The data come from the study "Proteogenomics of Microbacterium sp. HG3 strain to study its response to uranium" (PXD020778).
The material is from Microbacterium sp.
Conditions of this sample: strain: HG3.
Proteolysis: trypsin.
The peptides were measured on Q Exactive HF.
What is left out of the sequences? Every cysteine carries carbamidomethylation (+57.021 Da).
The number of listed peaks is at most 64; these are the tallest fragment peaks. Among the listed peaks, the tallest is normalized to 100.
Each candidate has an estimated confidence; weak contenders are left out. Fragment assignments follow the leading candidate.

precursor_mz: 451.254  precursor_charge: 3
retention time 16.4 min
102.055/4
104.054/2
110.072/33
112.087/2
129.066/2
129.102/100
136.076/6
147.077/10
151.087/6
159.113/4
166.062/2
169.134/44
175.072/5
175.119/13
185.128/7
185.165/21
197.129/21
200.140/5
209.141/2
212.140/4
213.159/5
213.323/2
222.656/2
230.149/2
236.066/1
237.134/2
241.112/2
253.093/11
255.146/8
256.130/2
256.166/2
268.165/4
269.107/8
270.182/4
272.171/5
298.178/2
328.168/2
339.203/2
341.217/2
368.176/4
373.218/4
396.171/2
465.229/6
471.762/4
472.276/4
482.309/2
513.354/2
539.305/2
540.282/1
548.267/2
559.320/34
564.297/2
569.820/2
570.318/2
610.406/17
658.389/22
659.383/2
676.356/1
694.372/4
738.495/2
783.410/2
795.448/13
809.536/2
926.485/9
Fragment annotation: 559.320: y5, 110.072: imm. H, 658.389: y6, 175.119: y1, 795.448: y7, 926.485: y8, 255.146: y2-NH3, 465.229: internal PVMH, 272.171: y2, 368.176: internal VMH, 373.218: y3, 212.140: b2-H2O, 694.372: b6, 328.168: internal PVM, 539.305: b5-H2O, 298.178: internal TPV, 230.149: b2, 564.297: internal PVMHV, 104.054: imm. M, 112.087: imm. R-NH3, 540.282: b5-NH3, 676.356: b6-H2O
Possible identities:
- KTPVMHVSVTPR (99%)
Chemical formula: C59H102N18O16S | Intensity explained: 34% | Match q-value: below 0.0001 | Precursor neutral mass: 1350.740 Da | Residues the ladder does not order: K1-T2, P3-V4, S8-V9
Probable second peptide in the scan: SSVGVIAKPPIRK [z=3] - 175.072: b2, 513.354: y4, 610.406: y5, 738.495: y6, 809.536: y7